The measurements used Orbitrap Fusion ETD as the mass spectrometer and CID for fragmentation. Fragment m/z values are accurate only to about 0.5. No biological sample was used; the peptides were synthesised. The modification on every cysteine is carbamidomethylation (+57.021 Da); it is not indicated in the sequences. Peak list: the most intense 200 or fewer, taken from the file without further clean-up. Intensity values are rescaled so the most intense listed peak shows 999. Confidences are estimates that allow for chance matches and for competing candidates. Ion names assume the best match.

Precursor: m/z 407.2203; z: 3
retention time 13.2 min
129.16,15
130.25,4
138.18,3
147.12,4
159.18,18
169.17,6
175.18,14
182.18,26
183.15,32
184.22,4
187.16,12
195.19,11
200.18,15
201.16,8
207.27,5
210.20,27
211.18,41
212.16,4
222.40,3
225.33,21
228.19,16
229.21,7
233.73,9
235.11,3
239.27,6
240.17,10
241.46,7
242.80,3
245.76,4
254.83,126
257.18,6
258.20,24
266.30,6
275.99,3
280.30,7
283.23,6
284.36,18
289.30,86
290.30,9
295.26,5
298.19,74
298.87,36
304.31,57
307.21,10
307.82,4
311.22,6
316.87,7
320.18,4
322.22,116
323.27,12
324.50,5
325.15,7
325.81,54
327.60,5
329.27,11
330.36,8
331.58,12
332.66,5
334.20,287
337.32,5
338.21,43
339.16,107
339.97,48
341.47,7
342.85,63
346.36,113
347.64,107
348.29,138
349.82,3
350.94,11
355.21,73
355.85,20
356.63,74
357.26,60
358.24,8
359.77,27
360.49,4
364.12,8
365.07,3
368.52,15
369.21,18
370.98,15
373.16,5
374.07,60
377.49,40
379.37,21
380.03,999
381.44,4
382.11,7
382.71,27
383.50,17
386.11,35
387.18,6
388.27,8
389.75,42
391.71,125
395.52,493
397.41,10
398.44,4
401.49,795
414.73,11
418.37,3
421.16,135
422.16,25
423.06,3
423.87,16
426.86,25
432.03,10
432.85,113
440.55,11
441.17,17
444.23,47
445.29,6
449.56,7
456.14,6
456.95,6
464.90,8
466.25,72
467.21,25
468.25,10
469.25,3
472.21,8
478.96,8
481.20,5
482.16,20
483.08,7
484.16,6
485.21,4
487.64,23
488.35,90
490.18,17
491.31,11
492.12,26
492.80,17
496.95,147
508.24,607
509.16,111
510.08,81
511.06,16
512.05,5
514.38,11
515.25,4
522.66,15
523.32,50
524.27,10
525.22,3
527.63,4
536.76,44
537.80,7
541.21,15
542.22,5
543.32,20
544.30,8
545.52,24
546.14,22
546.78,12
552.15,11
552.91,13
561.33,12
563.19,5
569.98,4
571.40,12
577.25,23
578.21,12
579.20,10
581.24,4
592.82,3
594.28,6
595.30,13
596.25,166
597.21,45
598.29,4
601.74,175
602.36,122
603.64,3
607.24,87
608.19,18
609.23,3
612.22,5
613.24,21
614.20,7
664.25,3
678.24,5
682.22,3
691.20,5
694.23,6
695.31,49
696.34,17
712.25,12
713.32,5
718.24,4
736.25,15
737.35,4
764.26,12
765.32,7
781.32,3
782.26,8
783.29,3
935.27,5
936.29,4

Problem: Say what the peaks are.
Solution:
mz,ion
322.22,y2
421.16,y3
508.24,y4
254.83,y4++
607.24,y5
432.85,y7++
496.95,y8++
613.24,b5
523.32,b9++
210.20,b2-H2O
338.21,b3-H2O
339.16,b3-NH3
466.25,b4-H2O
596.25,b5-NH3
347.64,b6-H2O++
391.71,b7-NH3++ or b7-H2O++
401.49,precursor-H2O+++
422.16,y3 M+1
509.16,y4 M+1
597.21,b5-NH3 M+1
608.19,y5 M+1
614.20,b5 M+1

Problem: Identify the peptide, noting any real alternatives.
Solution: QVQKEVSVM[Oxidation]R (firm)

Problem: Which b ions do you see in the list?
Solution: b5 and b9.

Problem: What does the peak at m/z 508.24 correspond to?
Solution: The peak at m/z 508.24 is the ion y4, which here means the last 4 residues (SVMR), charge 1+.

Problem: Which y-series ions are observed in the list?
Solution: y2, y3, y4, y5, y7 and y8.